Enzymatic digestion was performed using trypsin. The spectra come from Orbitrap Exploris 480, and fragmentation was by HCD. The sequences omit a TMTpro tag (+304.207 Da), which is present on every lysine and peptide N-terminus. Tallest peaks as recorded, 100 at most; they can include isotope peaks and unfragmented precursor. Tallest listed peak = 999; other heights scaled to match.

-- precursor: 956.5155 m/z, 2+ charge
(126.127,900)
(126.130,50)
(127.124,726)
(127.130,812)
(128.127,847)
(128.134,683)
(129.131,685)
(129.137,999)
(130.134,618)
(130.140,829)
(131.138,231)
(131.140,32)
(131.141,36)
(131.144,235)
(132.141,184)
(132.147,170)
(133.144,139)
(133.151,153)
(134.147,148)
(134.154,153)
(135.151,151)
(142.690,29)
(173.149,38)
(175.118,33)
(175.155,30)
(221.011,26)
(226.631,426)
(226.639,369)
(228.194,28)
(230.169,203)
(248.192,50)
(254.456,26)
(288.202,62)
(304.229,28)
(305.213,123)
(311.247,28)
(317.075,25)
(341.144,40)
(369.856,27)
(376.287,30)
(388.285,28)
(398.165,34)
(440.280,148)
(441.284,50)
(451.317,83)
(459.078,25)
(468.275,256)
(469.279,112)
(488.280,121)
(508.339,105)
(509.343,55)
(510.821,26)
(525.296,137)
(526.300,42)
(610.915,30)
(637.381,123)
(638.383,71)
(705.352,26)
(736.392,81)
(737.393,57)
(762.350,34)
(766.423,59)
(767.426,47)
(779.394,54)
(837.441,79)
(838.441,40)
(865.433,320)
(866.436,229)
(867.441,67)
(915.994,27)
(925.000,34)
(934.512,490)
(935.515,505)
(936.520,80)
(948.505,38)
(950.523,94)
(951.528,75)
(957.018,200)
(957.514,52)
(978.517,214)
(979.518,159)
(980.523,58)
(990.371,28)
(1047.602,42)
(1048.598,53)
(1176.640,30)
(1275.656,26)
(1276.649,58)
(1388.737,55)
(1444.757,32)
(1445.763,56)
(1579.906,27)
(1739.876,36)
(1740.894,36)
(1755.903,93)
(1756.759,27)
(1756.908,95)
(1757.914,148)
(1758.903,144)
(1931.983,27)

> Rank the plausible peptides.
YGPNELPAEEGK - 99%

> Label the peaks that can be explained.
y1 (451.32) | y2 (508.34) | y3 (637.38) | y4 (766.42) | y6 (934.51) | y7 (1047.60) | y8 (1176.64) | y11 (1444.76) | b1 (468.28) | b2 (525.30) | b4 (736.39) | b5 (865.43) | b6 (978.52) | b9 (1275.66) | a1 (440.28) | a5 (837.44) | a6 (950.52) | internal PNE (341.14) | internal GPNE (398.17) | cleaved tag (305.21) | reporter (126.13) | reporter (126.13) | reporter (127.12) | reporter (127.13) | reporter (128.13) | reporter (128.13) | reporter (129.13) | reporter (129.14) | reporter (130.13) | reporter (130.14) | reporter (131.14) | reporter (131.14) | reporter (131.14) | reporter (131.14) | reporter (132.14) | reporter (132.15) | reporter (133.14) | reporter (133.15) | reporter (134.15) | reporter (134.15) | reporter (135.15) | a1+i (441.28) | b1+i (469.28) | y2+i (509.34) | b2+i (526.30) | y3+i (638.38) | b4+i (737.39) | y4+i (767.43) | a5+i (838.44) | b5+i (866.44) | b5+2i (867.44) | y6+i (935.52) | y6+2i (936.52) | a6+i (951.53) | b6+i (979.52) | b6+2i (980.52) | y7+i (1048.60) | y11+i (1445.76)

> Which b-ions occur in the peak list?
b1, b2, b4, b5, b6 and b9.

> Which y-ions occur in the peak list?
y1, y2, y3, y4, y6, y7, y8 and y11.

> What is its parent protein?
Sarcoplasmic/endoplasmic reticulum calcium ATPase 1 (Atp2a1, Q8R429), residues 36 to 47.

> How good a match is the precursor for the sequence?
The computed m/z is 956.5190; the error is therefore -3.7 ppm.